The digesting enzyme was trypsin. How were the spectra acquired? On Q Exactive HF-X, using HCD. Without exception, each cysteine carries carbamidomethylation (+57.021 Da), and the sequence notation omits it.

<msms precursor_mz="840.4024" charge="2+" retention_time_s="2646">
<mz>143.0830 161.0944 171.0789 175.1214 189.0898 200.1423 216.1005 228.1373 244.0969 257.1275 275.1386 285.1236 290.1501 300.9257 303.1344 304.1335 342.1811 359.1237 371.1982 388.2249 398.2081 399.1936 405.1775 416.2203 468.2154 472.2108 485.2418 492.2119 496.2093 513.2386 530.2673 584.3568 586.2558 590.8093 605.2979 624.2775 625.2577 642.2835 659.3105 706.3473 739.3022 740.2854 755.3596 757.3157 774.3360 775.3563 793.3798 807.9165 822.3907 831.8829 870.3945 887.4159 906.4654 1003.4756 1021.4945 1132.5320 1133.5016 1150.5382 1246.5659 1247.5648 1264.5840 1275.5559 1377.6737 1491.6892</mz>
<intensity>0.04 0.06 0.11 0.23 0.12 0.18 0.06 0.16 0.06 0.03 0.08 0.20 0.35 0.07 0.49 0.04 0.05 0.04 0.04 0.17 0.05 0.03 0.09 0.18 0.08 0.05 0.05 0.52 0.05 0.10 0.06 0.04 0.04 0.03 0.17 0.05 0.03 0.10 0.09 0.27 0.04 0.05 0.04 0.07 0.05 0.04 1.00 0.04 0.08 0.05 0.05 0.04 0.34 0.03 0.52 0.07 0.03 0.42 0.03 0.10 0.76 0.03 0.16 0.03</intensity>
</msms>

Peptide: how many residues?
A total of 15 residues.

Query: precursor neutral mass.
1678.790 Da = 2 × (m/z − 1.00728).

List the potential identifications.
#1 STNLNEDISTISDDR: 0.99

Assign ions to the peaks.
161.0944	a2
171.0789	b2-H2O
175.1214	y1
189.0898	b2
200.1423	int NL-CO
216.1005	int TN
228.1373	int NL
244.0969	int NE
275.1386	a3
285.1236	b3-H2O
290.1501	y2
303.1344	b3
342.1811	int NLN
359.1237	int NED
388.2249	a4
398.2081	b4-H2O
399.1936	b4-NH3
405.1775	y3
416.2203	b4
472.2108	int LNED
492.2119	y4
513.2386	b5-NH3
530.2673	b5
605.2979	y5
624.2775	y11-NH3(2+)
642.2835	b6-NH3
659.3105	b6
706.3473	y6
757.3157	b7-NH3
774.3360	b7
793.3798	y7
831.8829	precursor-NH3(2+)
870.3945	b8-NH3
887.4159	b8
906.4654	y8
1003.4756	y9-H2O
1021.4945	y9
1132.5320	y10-H2O
1133.5016	y10-NH3
1150.5382	y10
1246.5659	y11-H2O
1247.5648	y11-NH3
1264.5840	y11
1377.6737	y12

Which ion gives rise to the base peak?
That peak, m/z 793.3798, is y7: the last 7 residues (STISDDR), charge 1+.

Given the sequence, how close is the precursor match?
Compared with the calculated m/z (840.3896), the error amounts to +15.3 ppm.

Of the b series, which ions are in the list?
b2, b3, b4, b5, b6, b7 and b8.